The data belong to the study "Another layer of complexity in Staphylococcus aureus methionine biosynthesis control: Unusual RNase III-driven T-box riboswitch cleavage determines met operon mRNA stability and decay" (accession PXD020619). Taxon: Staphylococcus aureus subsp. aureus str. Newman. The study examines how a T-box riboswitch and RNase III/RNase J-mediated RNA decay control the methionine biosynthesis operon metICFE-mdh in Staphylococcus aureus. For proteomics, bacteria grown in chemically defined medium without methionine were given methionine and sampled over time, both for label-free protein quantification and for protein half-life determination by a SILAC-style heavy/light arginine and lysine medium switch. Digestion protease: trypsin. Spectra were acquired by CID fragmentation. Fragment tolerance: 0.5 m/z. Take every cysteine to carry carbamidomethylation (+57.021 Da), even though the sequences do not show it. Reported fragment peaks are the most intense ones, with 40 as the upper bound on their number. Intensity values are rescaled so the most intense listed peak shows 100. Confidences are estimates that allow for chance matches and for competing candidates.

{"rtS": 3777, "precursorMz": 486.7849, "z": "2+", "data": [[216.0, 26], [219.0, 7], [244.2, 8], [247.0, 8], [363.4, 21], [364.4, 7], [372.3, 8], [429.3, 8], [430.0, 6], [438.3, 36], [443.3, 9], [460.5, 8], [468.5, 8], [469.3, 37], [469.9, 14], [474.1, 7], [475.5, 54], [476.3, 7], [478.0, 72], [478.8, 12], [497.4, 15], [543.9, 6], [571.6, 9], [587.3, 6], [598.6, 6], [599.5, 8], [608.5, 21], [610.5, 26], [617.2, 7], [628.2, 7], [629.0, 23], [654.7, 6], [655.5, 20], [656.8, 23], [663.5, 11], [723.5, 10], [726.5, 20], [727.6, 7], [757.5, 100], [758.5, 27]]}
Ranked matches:
1. SQFLTQLK(+8) (confidence 95%)
Error: +2.2 ppm; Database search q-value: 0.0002
Peak assignments: y(4) at 497.4 | y(5) at 610.5 | y(6) at 757.5 | y(7) 2+ at 443.3 | b(2) at 216.0 | b(3) at 363.4 | b(4) at 476.3 | p-H2O 2+ at 478.0 | b(3) isotope at 364.4 | y(6) isotope at 758.5